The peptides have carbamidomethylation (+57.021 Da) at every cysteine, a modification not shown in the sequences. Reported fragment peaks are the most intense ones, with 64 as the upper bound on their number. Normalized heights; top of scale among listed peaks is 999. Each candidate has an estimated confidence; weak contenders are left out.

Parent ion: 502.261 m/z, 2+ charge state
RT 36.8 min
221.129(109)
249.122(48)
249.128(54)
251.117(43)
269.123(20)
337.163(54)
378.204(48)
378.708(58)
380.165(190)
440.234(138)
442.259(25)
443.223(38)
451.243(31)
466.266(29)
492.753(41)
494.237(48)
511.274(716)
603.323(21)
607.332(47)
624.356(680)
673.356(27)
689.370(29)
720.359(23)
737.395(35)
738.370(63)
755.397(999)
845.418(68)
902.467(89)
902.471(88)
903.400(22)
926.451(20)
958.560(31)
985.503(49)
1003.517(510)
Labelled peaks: 440.234 y3+, 511.274 y4+, 624.356 y5+, 755.397 y6+, 378.204 y6++, 902.467 y7+, 249.122 b2+, 380.165 b3+, 494.237 y4-NH3+, 607.332 y5-NH3+, 738.370 y6-NH3+, 443.223 y7-NH3++, 221.129 a2+, 1003.517 precursor+, 337.163 internal-AHQ
Candidate: TFMIAHQR (prob. 99%)
Modifications: none
Calculated mass: 1002.5069 Da
Share of listed intensity explained: 84%
Backbone bonds with an ion: 5 of 7
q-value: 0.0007
Precursor neutral mass: 1002.507 Da
Termini: one end was not made by the enzyme
Order taken from the database: H6-R8

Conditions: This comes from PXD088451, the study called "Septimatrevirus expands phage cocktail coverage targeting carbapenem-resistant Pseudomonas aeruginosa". Cleaved with trypsin. Data acquired on timsTOF HT.